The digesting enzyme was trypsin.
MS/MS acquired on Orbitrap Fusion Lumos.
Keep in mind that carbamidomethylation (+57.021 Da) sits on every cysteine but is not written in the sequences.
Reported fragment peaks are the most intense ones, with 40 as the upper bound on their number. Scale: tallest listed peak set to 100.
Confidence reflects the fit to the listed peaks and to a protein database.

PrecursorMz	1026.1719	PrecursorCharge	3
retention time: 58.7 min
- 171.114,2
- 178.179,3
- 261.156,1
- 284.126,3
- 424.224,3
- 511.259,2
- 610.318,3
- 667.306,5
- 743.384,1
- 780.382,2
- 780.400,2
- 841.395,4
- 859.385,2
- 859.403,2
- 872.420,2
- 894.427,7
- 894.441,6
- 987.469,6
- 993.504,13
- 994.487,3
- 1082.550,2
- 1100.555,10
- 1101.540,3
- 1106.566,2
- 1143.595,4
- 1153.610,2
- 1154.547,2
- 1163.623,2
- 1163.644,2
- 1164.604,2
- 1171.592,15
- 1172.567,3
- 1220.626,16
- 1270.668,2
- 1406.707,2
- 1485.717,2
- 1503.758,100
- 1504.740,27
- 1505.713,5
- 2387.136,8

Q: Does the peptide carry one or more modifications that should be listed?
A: The answer is no.

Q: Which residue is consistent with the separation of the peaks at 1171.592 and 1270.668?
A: Observed 99.076, residue mass 99.068, matched to valine (V).

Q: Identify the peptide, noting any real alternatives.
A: {"AVEESETLQLAVSSEPGEGGIVNLNEYNK": "99%"}

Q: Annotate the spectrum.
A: 1503.758 y(14), 1220.626 y(11), 1171.592 b(11), 993.504 y(8), 1100.555 b(10), 894.427 y(7), 987.469 b(9), 667.306 y(5), 841.395 b(8)-H2O, 1143.595 a(11), 424.224 y(3), 284.126 internal EPG, 1485.717 y(14)-H2O, 171.114 b(2), 780.382 y(6), 1106.566 y(9), 859.403 b(8), 1406.707 y(13), 1082.550 b(10)-H2O, 1163.623 y(10), 1270.668 b(12), 1154.547 b(11)-NH3, 743.384 y(14)-H2O++, 261.156 y(2)